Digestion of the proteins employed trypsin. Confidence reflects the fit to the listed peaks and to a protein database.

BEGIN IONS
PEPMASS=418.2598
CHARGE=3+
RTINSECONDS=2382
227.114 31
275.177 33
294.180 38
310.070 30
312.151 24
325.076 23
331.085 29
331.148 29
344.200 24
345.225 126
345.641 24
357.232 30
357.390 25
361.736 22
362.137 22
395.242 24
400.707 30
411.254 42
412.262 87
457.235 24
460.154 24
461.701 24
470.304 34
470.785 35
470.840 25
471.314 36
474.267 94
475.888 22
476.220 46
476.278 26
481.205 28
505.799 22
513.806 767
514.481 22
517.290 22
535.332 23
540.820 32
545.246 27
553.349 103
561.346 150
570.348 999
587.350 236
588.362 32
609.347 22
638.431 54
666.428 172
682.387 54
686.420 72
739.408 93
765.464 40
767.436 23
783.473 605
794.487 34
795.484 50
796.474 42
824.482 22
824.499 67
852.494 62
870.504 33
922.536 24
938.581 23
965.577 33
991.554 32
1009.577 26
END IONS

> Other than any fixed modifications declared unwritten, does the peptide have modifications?
No, none to report.

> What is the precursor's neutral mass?
By the relation M = (m/z − 1.00728) × 3, M is 1251.758 Da.

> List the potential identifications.
* LLSRPVLEGLR (99%)

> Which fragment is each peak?
b5-H2O^2 at 275.177 | y5^2 at 294.180 | y3 at 345.225 | parent-H2O^3 at 412.262 | b4 at 470.304 | y4 at 474.267 | y9^2 at 513.806 | y10-H2O^2 at 561.346 | y10^2 at 570.348 | y5 at 587.350 | a6 at 638.431 | b6 at 666.428 | y6 at 686.420 | y7-H2O at 765.464 | y7 at 783.473 | b9 at 965.577 | y9-NH3 at 1009.577

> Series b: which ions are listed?
b4, b6 and b9.

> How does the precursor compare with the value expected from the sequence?
Theoretical m/z = 418.2627, thus error = -7.0 ppm.

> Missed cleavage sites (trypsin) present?
The peptide contains none.